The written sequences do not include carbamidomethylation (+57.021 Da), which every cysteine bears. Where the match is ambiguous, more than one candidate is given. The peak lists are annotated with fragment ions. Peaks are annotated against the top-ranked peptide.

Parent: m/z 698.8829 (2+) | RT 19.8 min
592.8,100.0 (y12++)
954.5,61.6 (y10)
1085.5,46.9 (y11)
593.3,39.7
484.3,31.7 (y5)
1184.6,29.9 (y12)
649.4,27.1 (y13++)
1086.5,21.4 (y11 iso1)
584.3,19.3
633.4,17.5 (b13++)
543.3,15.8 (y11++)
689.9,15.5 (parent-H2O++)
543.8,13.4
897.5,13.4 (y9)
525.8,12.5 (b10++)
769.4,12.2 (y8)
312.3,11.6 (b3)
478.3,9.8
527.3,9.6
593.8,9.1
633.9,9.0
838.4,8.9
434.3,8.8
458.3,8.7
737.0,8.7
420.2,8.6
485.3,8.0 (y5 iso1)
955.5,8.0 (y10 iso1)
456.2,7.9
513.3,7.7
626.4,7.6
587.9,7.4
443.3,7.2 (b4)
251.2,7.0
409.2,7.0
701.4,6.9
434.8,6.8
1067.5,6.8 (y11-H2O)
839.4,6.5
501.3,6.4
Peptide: VIVMGKEGVHGGTL (99%)
Modifications: none; Molecular formula: C61H105N17O18S; Intensity explained: 67%; Cleavages seen: 9 of 13; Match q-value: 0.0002; Source protein: Isoform IIb of Profilin-2 (PFN2, P35080-2); Protein's organism: Homo sapiens; Neutral mass: 1395.751 Da; Order taken from the database: E7-V9, G11-T13

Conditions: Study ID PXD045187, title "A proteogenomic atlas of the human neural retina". The analysed material came from Homo sapiens. The digest was prepared with chymotrypsin. The measurements were made on timsTOF Pro 2. The fragment scans are low resolution (about ±0.5 m/z).